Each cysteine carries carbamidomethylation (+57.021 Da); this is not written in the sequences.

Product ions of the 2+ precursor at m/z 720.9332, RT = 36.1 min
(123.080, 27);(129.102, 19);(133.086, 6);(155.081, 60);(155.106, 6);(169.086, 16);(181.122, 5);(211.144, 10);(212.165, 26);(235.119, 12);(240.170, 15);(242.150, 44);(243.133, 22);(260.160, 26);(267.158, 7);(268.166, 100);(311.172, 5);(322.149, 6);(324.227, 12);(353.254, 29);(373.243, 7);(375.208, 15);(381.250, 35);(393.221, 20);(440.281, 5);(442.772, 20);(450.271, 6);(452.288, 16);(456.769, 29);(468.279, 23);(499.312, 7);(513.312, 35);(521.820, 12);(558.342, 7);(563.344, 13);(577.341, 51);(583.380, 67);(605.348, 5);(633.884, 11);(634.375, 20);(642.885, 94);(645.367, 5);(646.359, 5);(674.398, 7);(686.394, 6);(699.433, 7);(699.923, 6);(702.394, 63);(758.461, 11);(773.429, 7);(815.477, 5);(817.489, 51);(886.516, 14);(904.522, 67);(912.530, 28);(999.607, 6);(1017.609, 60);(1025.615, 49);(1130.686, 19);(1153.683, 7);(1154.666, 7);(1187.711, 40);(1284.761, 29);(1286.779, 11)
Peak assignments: y2+ +QL = 260.16, y3+ +L = 373.24, y5+ +PL = 583.38, y7+ +PH = 817.49, y8+ +S = 904.52, y9+ +L = 1017.61, y10+ +L = 1130.69, y11+ +G = 1187.71, y12+ +P = 1284.76, y12++ = 642.89, b3+ +[Carbamyl]-IPG = 311.17, y2-H2O+ = 242.15, y2-NH3+ = 243.13, y8-H2O+ = 886.52, y12-H2O++ = 633.88, y12-NH3++ = 634.38, a1+ = 129.10, internal PGL = 268.17, internal SPH = 322.15, internal PLL = 324.23, internal PGLL = 381.25, internal PLLQ = 452.29, internal PGLLS = 468.28, internal PHPLLQ = 686.39
Best candidate: [Carbamyl]-IPGLLSPHPLLQL (prob. 0.99)
Modified residues: carbamylation on the N-terminus
Elemental formula: C68H113N17O17
Calculated mass: 1439.8500 Da
Share of listed intensity explained: 54%
Bonds covered: 9 of 12
Protein match: Fatty acid synthase (FASN, P49327)
Observed mass: 1439.852 Da

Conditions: Species: Homo sapiens. Experimental condition: run type: fraction series; strain: HEK293; material: cells; fraction: 11. Note that fragmentation was by HCD.